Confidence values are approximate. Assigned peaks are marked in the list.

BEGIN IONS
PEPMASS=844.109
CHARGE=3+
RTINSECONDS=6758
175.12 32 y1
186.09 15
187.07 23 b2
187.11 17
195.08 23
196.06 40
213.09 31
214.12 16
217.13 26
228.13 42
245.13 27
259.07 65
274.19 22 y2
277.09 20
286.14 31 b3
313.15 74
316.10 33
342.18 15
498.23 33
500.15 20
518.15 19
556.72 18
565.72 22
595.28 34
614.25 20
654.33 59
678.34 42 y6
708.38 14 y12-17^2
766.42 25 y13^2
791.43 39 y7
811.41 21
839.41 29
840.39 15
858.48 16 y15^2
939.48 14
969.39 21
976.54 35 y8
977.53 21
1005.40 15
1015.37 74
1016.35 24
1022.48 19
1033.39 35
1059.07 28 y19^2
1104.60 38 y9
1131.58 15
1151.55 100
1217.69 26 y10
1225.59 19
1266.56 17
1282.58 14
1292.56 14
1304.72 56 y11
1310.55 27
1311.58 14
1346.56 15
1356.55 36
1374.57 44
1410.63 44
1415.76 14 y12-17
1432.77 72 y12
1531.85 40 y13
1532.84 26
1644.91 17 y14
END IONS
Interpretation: ADVQGSQEALVQSLQK[+57.0215]LSTSEVR (90%)
Modified residues: carbamidomethylation on K16 | Calculated mass: 2529.3035 Da | Matched intensity: 30% | Bonds covered: 15 of 22 | Protein match: Translation initiation factor IF-2 (infB, Q1LLR6) | Position in protein: 785-807 | Species: Cupriavidus metallidurans | Residues the ladder does not order: A1-D2, G5-E8, S18-E21

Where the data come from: Biological source: Cupriavidus metallidurans CH34. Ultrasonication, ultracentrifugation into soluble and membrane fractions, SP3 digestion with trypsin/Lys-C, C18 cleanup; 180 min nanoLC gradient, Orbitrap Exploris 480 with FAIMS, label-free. Conditions of this sample: medium: Tris-buffered mineral salt medium with sodium gluconate. Protein digestion was performed with trypsin. The measurements used Orbitrap Exploris 480 as the mass spectrometer and HCD for fragmentation.